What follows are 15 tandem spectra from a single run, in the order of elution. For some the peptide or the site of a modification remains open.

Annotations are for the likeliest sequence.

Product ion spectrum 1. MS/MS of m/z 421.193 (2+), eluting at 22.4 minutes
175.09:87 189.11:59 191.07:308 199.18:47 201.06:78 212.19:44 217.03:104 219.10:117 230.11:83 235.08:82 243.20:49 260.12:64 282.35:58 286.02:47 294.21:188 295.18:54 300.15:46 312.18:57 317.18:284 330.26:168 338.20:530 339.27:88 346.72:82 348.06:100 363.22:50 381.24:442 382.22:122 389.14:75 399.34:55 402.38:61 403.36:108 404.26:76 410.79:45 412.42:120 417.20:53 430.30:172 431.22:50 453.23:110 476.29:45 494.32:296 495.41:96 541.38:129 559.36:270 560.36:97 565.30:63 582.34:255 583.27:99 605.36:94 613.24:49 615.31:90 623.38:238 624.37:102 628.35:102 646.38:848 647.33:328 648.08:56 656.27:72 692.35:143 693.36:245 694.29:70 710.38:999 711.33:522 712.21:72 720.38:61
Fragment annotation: 294.21: y2 | 381.24: y3 | 494.32: y4 | 623.38: y5 | 312.18: y5^2 | 710.38: y6 | 219.10: b2 | 348.06: b3 | 363.22: y3-H2O | 476.29: y4-H2O | 605.36: y5-H2O | 692.35: y6-H2O | 693.36: y6-NH3 | 201.06: b2-H2O | 191.07: a2 | 412.42: precursor-H2O^2 | 382.22: y3 isotope | 495.41: y4 isotope | 624.37: y5 isotope | 694.29: y6-NH3 isotope | 711.33: y6 isotope
First choice: MSEISM[Oxidation]K
ID confidence: fairly confident, 85%
Other possibilities: -

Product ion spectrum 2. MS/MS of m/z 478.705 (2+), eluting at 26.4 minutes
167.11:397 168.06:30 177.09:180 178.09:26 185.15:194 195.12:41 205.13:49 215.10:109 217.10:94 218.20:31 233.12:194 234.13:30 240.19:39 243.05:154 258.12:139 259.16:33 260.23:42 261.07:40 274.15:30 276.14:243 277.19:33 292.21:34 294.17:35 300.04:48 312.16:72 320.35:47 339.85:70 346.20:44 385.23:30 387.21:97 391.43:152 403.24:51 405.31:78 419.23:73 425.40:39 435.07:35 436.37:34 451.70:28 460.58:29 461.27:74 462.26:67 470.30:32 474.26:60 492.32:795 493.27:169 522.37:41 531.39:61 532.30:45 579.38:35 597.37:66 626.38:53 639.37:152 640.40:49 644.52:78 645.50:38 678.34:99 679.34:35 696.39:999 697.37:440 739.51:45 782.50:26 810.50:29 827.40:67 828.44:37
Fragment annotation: 276.14: y2 | 405.31: y3 | 492.32: y4 | 639.37: y5 | 696.39: y6 | 827.40: y7 | 258.12: y2-H2O | 387.21: y3-H2O | 474.26: y4-H2O | 678.34: y6-H2O | 243.05: b2-H2O | 233.12: a2 | 493.27: y4 isotope | 640.40: y5 isotope | 697.37: y6 isotope | 828.44: y7 isotope
First choice: EMGFSEEK
ID confidence: confident, 99%
Other possibilities: -

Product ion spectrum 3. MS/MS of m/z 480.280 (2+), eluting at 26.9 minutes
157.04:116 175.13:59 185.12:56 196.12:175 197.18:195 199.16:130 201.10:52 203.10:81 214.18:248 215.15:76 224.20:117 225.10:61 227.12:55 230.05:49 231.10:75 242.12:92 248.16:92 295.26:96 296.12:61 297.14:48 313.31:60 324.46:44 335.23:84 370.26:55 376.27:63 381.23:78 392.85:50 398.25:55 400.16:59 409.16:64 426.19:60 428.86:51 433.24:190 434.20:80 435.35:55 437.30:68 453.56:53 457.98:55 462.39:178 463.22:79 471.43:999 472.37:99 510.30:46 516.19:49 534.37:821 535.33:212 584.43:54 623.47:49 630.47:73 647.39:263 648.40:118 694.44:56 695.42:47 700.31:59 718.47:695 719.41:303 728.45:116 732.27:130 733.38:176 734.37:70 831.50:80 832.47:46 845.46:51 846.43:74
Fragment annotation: 248.16: y2 | 376.27: y4 | 433.24: y5 | 534.37: y6 | 647.39: y7 | 718.47: y8 | 831.50: y9 | 242.12: b2 | 313.31: b3 | 426.19: b4 | 584.43: b6 | 231.10: y2-NH3 | 516.19: y6-H2O | 224.20: b2-H2O | 295.26: b3-H2O | 409.16: b4-NH3 | 510.30: b5-NH3 | 694.44: b8-H2O | 214.18: a2 | 398.25: a4 | 471.43: precursor-H2O^2 | 535.33: y6 isotope | 648.40: y7 isotope | 719.41: y8 isotope | 832.47: y9 isotope
First choice: QLAITGGATK
ID confidence: confident, 99%
Other possibilities: -

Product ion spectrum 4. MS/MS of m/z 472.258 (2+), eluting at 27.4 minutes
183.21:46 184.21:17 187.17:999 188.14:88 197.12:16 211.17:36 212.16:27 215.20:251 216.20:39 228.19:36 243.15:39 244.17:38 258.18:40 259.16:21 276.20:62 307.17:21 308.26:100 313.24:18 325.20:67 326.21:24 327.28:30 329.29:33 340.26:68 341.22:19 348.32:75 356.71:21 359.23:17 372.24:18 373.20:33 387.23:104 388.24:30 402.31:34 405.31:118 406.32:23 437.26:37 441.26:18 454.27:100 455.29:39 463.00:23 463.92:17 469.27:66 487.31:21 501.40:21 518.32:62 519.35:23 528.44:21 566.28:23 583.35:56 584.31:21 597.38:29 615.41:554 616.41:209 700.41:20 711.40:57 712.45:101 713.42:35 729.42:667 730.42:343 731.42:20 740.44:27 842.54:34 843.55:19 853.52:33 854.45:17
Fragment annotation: 276.20: y2 | 405.31: y3 | 518.32: y4 | 615.41: y5 | 308.26: y5^2 | 729.42: y6 | 842.54: y7 | 215.20: b2 | 329.29: b3 | 258.18: y2-H2O | 387.23: y3-H2O | 501.40: y4-NH3 | 597.38: y5-H2O | 711.40: y6-H2O | 712.45: y6-NH3 | 187.17: a2 | 406.32: y3 isotope | 519.35: y4 isotope | 616.41: y5 isotope | 713.42: y6-NH3 isotope | 730.42: y6 isotope | 843.55: y7 isotope
First choice: TLNPIEEK
ID confidence: fairly confident, 95%
Other possibilities: -

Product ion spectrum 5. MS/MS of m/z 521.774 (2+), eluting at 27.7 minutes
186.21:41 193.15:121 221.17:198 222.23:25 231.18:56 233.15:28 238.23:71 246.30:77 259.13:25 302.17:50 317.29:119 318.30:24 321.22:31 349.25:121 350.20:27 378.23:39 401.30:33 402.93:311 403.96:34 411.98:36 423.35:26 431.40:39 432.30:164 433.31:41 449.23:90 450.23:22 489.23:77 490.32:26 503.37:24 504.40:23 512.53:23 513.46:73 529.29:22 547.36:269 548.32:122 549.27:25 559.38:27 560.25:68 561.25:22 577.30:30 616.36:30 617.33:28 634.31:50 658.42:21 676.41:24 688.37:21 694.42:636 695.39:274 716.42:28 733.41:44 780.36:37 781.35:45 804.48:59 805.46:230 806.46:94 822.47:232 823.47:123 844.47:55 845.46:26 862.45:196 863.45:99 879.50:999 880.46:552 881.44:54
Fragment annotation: 694.42: y5 | 822.47: y6 | 879.50: y7 | 221.17: b2 | 349.25: b3 | 781.35: b6 | 676.41: y5-H2O | 804.48: y6-H2O | 805.46: y6-NH3 | 402.93: y6-H2O^2 | 862.45: y7-NH3 | 193.15: a2 | 321.22: a3 | 350.20: b3 isotope | 695.39: y5 isotope | 806.46: y6-NH3 isotope | 823.47: y6 isotope | 863.45: y7-NH3 isotope | 880.46: y7 isotope
First choice: YGQYRLSR
ID confidence: tentative, 50%
Other possibilities: -

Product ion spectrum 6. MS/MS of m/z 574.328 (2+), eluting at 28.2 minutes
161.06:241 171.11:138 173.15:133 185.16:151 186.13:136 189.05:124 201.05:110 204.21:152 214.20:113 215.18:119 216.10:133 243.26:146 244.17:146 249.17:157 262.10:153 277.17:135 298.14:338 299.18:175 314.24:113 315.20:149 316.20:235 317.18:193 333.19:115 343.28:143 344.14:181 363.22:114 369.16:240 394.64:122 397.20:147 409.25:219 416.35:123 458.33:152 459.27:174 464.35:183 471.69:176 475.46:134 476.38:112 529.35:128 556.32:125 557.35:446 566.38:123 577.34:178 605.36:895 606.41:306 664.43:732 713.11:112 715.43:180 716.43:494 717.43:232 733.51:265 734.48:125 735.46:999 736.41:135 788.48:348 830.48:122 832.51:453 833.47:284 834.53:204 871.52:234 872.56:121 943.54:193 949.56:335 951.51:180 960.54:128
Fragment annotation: no assignments
First choice: no confident match

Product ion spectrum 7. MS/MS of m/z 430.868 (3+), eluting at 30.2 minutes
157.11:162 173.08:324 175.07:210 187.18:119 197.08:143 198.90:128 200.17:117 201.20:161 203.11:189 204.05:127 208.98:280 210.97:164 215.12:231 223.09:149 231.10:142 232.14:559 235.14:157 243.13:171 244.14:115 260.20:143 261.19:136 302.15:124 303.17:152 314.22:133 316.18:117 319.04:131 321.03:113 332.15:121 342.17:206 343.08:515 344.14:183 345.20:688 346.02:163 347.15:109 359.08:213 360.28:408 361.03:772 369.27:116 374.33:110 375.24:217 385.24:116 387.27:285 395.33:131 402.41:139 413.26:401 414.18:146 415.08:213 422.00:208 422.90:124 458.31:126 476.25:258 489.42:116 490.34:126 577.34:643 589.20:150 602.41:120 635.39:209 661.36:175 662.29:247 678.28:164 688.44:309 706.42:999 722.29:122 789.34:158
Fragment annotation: no assignments
First choice: not identified

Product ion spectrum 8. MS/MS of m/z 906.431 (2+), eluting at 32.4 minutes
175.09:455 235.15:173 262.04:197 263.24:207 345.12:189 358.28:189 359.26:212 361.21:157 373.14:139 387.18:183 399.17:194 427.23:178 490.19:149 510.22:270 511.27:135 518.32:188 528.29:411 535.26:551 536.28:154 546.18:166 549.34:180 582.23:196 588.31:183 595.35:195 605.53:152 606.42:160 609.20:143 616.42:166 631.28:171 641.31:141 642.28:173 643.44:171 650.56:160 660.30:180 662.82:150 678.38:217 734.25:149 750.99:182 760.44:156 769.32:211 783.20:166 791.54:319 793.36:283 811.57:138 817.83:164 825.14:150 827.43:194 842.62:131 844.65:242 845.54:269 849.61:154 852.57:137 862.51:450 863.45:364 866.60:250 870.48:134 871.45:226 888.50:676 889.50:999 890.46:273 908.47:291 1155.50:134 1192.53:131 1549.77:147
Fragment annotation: no assignments
First choice: no reliable match

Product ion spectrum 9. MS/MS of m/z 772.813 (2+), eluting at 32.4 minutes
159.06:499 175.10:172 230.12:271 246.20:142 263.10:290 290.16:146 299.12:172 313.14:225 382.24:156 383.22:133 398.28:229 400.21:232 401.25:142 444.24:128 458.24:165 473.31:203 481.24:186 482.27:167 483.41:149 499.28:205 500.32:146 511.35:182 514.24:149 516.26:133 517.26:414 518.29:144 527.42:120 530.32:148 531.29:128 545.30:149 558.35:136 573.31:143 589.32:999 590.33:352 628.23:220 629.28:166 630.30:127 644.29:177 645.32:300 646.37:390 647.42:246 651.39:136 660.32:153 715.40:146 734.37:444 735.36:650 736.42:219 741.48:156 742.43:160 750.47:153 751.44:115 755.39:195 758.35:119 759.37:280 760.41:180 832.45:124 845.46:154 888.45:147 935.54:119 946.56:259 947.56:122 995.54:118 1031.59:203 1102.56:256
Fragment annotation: no assignments
First choice: not identified

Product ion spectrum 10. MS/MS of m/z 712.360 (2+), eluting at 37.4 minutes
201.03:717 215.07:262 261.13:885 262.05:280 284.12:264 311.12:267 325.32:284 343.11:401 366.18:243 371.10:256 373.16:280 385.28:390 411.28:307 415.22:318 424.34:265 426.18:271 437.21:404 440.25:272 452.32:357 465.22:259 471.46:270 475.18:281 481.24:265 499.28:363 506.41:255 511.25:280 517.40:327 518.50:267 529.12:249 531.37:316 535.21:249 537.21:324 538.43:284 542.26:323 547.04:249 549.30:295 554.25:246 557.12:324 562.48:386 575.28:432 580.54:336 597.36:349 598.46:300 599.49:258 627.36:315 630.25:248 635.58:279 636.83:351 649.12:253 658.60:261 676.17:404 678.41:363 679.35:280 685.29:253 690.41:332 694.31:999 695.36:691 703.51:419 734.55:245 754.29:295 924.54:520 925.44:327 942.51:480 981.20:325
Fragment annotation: no assignments
First choice: no confident match

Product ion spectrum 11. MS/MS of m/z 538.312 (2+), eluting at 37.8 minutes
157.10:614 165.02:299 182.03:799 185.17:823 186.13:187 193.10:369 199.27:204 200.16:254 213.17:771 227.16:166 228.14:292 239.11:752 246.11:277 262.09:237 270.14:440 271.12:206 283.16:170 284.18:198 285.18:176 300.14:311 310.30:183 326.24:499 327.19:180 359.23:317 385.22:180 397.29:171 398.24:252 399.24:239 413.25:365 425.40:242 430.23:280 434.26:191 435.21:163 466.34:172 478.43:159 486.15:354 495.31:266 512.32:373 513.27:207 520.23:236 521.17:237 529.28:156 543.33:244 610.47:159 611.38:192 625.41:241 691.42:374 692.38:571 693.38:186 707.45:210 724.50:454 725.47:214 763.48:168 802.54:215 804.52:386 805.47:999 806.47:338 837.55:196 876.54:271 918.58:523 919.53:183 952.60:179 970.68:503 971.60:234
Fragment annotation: 182.03: y1 | 239.11: y2 | 466.34: y4 | 213.17: b2 | 326.24: b3 | 425.40: b4 | 610.47: b6 | 724.50: b7 | 837.55: b8 | 707.45: b7-NH3 | 876.54: b9-H2O | 185.17: a2 | 397.29: a4 | 529.28: precursor-H2O^2 | 725.47: b7 isotope
First choice: VILVGQNLGY
ID confidence: fairly confident, 85%
Other possibilities: -

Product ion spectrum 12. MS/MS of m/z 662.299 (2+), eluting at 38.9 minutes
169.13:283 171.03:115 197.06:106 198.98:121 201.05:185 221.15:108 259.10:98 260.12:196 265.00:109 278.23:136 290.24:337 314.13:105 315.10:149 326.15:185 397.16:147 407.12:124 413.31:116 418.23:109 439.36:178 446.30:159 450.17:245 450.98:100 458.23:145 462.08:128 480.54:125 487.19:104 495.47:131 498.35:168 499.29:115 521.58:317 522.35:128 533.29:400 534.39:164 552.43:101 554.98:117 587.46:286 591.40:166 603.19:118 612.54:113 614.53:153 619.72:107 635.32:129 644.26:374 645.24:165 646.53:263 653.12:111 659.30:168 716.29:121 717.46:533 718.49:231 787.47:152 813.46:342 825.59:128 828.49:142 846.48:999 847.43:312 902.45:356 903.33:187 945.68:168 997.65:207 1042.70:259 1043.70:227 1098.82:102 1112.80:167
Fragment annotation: no assignments
First choice: unassigned

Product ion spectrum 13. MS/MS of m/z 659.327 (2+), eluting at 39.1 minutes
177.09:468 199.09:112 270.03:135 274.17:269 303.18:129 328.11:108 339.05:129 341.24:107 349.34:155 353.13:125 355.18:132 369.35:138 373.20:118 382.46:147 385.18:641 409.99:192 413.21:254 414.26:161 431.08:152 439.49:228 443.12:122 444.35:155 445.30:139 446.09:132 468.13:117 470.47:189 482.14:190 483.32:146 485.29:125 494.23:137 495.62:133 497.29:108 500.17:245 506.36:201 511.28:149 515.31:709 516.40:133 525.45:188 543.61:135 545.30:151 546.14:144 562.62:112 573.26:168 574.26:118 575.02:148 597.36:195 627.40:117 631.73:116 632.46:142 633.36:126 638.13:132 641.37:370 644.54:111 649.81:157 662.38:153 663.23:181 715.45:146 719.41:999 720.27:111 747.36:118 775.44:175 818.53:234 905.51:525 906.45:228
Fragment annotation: 303.18: y3 | 515.31: y5 | 662.38: y6 | 719.41: y7 | 818.53: y8 | 409.99: y8^2 | 905.51: y9 | 413.21: b4 | 500.17: b5 | 497.29: y5-H2O | 482.14: b5-H2O | 385.18: a4 | 516.40: y5 isotope | 720.27: y7 isotope | 906.45: y9 isotope
First choice: [Gln->pyro-Glu]-QPGFSVGFPDGVK
ID confidence: fairly confident, 90%
Other possibilities: -

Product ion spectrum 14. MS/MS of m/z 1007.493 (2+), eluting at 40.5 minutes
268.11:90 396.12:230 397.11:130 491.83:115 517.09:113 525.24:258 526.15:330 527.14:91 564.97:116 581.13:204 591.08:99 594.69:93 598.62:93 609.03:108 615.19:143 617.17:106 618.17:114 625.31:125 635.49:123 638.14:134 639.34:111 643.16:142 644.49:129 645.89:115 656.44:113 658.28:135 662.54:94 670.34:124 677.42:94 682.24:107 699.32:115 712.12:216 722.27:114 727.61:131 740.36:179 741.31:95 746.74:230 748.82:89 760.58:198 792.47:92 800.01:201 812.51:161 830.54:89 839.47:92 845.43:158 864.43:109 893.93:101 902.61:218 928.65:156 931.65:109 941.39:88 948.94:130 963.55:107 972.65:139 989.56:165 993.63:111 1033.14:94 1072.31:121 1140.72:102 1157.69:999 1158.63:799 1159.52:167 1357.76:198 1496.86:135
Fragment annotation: no assignments
First choice: no confident match

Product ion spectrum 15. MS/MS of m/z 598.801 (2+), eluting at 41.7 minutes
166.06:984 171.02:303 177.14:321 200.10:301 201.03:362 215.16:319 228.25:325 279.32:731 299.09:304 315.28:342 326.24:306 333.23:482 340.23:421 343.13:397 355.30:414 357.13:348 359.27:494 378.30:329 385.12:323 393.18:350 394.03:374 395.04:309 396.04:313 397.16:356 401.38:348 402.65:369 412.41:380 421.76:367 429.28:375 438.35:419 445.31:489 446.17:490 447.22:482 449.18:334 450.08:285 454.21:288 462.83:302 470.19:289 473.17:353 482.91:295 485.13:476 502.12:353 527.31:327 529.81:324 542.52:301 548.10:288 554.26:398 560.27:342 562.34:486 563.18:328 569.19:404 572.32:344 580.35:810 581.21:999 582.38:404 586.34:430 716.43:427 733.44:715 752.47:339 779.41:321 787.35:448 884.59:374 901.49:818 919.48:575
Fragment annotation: no assignments
First choice: no confident match

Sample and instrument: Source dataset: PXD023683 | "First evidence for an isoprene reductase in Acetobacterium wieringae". An anaerobic enrichment culture dominated by Acetobacterium wieringae (with a minor Comamonas sp.) was grown on H2/bicarbonate with or without isoprene to find proteins involved in isoprene reduction to methylbutene. Label-free comparative metaproteomics of replicate cultures from both conditions was combined with metagenome-assembled genomes. Pooled cell aggregates bead-beaten, 30 kDa filter washed, FASP with DTT/iodoacetamide and trypsin; nanoLC C18 30 min gradient, Orbitrap Fusion Lumos positive ESI data-dependent acquisition, label-free. Sample details: organism: enrichment culture (Acetobacterium wieringae and Comamonas sp.); material: cells; medium: H2/bicarbonate minimal medium; treatment: isoprene; time: 10 days. Proteolysis: trypsin. For these measurements the instrument was Orbitrap Fusion Lumos and fragmentation was done by HCD. The fragment scans are low resolution (about ±0.5 m/z).